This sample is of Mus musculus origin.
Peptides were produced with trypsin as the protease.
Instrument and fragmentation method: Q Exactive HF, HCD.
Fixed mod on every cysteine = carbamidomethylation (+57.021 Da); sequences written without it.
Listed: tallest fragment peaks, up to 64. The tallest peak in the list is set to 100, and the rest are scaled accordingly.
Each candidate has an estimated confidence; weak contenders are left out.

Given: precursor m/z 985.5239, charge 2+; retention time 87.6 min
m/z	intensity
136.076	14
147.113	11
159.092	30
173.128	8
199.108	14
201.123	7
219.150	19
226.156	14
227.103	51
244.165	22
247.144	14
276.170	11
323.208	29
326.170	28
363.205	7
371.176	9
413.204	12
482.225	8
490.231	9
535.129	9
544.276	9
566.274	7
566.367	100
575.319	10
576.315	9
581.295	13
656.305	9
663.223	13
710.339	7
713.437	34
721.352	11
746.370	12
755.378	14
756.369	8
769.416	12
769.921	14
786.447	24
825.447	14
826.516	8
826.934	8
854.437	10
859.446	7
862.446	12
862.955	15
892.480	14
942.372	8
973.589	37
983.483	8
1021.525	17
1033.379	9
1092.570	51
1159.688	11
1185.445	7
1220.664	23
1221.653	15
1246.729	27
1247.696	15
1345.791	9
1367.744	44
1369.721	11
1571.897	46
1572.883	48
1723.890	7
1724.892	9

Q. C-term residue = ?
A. The residue is arginine (R).

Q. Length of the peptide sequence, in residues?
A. Residues: 17.

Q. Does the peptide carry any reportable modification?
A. No, none.

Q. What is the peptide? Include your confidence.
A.
  FVADGIFKAELNEFLTR (very strong)

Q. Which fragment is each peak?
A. {"y2": 276.170, "y7": 892.480, "y8": 1021.525, "y9": 1092.570, "y10": 1220.664, "y11": 1367.744, "y13^2": 769.416, "y14^2": 826.934, "y15": 1723.890, "y15^2": 862.446, "b2": 247.144, "b5": 490.231, "a2": 219.150, "y13^2 iso1": 769.921, "y15^2 iso1": 862.955, "y15 iso1": 1724.892}

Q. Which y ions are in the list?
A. y2, y7, y8, y9, y10, y11, y13, y14 and y15.

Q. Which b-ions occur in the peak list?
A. b2 and b5.

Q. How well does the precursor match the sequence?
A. The theoretical m/z is 985.5227, which gives an error of +1.2 ppm.

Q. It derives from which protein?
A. Small ribosomal subunit protein uS3 (Rps3, P62908), residues 11 to 27.